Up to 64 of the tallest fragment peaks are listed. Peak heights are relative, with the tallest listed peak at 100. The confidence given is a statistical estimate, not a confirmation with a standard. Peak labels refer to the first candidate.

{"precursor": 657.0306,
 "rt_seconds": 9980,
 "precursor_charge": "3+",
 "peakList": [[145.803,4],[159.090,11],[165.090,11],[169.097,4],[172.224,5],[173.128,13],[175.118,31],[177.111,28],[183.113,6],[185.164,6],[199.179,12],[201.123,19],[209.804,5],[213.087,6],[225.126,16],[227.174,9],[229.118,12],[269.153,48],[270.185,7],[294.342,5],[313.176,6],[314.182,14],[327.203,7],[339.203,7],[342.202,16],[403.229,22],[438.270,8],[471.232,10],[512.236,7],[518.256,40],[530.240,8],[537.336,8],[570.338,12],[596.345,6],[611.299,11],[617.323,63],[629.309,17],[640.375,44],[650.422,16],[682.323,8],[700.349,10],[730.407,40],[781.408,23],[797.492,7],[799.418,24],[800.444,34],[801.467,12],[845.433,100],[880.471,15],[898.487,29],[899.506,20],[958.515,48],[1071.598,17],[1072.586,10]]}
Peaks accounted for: 175.118 y1; 403.229 y3; 518.256 y4; 617.323 y5; 730.407 y6; 845.433 y7; 958.515 y8; 1071.598 y9; 201.123 b2; 629.309 b6; 799.418 b8; 898.487 b9; 183.113 b2-H2O; 611.299 b6-H2O; 781.408 b8-H2O; 880.471 b9-H2O; 173.128 a2; 199.179 int(LI-CO); 227.174 int(LI); 229.118 int(ID); 342.202 int(LID)
Likeliest peptide: VTIEDALGVLIDIVDIDR (99%)
Modifications: none | Chemical formula: C87H149N21O30 | Theoretical neutral mass: 1968.0779 Da | Error: -4.0 ppm | Share of listed intensity explained: 58% | Cleavages seen: 11 of 17

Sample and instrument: Sample: Arabidopsis thaliana. Enzymatic digestion was performed using trypsin.